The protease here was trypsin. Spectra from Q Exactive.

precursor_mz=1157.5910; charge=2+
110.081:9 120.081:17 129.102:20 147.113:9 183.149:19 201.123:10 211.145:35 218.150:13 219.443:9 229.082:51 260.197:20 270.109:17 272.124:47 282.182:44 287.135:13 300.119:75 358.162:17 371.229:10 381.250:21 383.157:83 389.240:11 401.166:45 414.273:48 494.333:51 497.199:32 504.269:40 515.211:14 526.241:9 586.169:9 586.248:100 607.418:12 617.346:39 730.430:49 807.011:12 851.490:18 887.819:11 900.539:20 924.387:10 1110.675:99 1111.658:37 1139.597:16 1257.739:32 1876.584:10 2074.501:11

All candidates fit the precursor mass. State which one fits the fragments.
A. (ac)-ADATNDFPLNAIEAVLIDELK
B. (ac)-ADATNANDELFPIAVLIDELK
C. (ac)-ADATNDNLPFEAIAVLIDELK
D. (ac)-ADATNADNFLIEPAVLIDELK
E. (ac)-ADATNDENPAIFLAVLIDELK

The answer is B.

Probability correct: 0.99
Matched peaks: 147.113 (y1); 260.197 (y2); 389.240 (y3); 504.269 (y4); 617.346 (y5); 730.430 (y6); 900.539 (y8); 1110.675 (y10); 1257.739 (y11); 229.082 (b2); 300.119 (b3); 401.166 (b4); 515.211 (b5); 586.248 (b6); 129.102 (y1-H2O); 371.229 (y3-H2O); 383.157 (b4-H2O); 497.199 (b5-H2O); 272.124 (a3); 183.149 (internal PI-CO); 211.145 (internal PI); 282.182 (internal PIA); 287.135 (internal ATN); 358.162 (internal DEL); 381.250 (internal PIAV); 494.333 (internal PIAVL); 607.418 (internal PIAVLI); 120.081 (imm. F)